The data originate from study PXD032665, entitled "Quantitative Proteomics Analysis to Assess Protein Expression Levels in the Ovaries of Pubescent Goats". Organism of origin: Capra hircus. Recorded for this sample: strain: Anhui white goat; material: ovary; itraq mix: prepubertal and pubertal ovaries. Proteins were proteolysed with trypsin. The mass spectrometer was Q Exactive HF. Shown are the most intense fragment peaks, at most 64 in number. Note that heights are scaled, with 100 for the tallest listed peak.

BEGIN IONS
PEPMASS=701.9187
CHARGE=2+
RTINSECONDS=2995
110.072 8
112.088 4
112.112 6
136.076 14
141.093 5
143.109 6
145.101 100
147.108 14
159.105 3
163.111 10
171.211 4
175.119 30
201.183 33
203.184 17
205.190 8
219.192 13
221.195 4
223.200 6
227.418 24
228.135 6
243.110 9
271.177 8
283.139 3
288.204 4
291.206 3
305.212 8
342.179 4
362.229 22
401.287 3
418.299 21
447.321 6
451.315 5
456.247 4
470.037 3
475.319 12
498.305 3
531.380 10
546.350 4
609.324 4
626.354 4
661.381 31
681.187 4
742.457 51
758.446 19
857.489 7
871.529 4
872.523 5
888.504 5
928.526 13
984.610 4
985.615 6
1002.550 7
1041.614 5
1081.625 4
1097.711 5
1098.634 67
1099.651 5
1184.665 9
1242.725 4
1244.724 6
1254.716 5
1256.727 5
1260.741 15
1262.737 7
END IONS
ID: [iTRAQ8plex]-GLADVQNLLR 0.99
Monoisotopic mass: 1401.8247 Da
Mass error: -1.3 ppm
Explained intensity: 31%
Backbone bonds with an ion: 8 of 9
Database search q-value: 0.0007
Observed mass: 1401.823 Da
Matched peaks: 742.457 (y6), 661.381 (b4), 175.119 (y1), 362.229 (b1), 928.526 (y8), 475.319 (b2), 305.212 (cleaved tag), 271.177 (y2-NH3), 857.489 (y7), 1002.550 (b7), 447.321 (a2), 888.504 (b6), 1041.614 (y9), 288.204 (y2), 342.179 (int VQN), 112.088 (immonium R-NH3), 546.350 (b3), 626.354 (y5-NH3), 456.247 (y8-NH3²⁺), 498.305 (y4-NH3), 401.287 (y3)